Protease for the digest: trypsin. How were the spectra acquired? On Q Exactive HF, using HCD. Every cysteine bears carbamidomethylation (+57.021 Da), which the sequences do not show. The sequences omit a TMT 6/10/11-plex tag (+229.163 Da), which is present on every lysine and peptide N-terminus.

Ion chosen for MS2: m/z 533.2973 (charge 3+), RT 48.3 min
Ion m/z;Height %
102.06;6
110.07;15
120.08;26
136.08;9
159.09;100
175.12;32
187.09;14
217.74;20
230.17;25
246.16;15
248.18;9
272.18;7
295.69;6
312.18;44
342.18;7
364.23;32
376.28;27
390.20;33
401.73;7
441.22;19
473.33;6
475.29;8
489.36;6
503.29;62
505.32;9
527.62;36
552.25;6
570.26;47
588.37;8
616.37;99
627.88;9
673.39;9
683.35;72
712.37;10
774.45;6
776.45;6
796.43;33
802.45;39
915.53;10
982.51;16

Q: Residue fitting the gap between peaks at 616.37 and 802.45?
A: The gap equals 186.08 and corresponds to tryptophan (W), which has a residue mass of 186.08.

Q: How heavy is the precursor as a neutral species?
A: 1596.870 Da, calculated as (m/z − 1.00728) × 3.

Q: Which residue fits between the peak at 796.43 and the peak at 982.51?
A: The gap amounts to 186.08; the matching residue is tryptophan (W) at residue mass 186.08.

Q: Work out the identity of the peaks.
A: 175.12 [y1 +R]; 312.18 [y2 +H]; 441.22 [y3 +E]; 570.26 [y4 +E]; 683.35 [y5 +L]; 342.18 [y5++]; 796.43 [y6 +L]; 982.51 [y7 +W]; 390.20 [b1 +C]; 503.29 [b2 +L]; 616.37 [b3 +I]; 802.45 [b4 +W]; 915.53 [b5 +L]; 552.25 [y4-H2O]; 475.29 [a2]; 588.37 [a3]; 774.45 [a4]; 527.62 [prec-NH3+++]; 102.06 [Imm-E]; 110.07 [Imm-H]; 159.09 [Imm-W]; 230.17 [cleaved tag]

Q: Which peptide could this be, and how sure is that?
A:
- CLIWLLEEHR [high]

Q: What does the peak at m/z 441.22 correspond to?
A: m/z: 441.22 | Ion: y3 | Description: the last 3 residues (EHR), charge 1+